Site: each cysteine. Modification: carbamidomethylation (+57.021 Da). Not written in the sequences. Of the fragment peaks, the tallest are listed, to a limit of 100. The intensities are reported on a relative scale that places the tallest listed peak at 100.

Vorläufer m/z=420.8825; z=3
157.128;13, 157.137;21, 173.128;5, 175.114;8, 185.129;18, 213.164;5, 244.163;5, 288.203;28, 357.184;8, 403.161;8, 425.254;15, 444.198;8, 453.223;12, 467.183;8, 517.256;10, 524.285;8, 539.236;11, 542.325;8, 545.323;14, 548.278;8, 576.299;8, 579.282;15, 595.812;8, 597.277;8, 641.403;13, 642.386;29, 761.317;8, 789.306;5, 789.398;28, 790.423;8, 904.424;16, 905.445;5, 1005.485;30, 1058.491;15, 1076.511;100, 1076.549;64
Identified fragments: {"b2": 185.13, "y2": 288.20, "y3": 425.25, "y7-NH3^2": 444.20, "y6": 789.40, "y7": 904.42, "y8": 1005.49, "y9-H2O": 1058.49, "y9": 1076.51}
Proposed sequence: ALATDSNYHLR
Chance of being right: 0.99
Close rivals: none
Mods: none | Precursor error: -0.1 ppm | Bond coverage: 6 of 10 | Source protein: Ankyrin repeat-containing (D915_000849, A0A4E0RQW7) | Protein positions: 358-368 | Order not shown by the fragments: A1-L2, S6-Y8, L10-R11

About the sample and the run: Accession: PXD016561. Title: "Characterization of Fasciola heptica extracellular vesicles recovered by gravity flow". Taxonomy: Fasciola hepatica. Digest: trypsin.